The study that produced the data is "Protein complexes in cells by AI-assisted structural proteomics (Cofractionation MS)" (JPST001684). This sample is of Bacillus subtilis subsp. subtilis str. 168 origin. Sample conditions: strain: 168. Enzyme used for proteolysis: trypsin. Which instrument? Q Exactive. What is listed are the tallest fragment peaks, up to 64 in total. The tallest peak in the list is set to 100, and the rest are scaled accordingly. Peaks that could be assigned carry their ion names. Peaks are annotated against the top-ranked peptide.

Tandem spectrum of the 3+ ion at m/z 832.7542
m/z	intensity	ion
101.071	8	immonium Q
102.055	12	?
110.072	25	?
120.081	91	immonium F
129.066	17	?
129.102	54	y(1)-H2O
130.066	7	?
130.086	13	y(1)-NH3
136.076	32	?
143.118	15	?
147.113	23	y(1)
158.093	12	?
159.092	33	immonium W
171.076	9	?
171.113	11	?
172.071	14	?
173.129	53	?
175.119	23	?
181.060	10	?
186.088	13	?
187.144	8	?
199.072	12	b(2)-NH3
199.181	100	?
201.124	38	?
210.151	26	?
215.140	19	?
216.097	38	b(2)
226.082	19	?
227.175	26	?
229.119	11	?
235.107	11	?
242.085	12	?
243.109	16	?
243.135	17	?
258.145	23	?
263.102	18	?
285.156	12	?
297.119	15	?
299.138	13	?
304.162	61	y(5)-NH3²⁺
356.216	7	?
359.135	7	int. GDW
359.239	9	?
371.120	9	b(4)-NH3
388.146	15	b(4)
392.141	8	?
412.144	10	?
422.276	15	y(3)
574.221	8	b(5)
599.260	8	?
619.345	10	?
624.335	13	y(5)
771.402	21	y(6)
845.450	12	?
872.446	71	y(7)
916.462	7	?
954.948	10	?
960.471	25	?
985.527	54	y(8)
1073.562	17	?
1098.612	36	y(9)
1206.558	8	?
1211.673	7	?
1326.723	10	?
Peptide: TNGDWINQNQNLLITFSDFKK, high, 99%
Modified residues: none | Calculated mass: 2495.2445 Da | Intensity explained: 42% | Organism: Bacillus subtilis | Observed mass: 2495.241 Da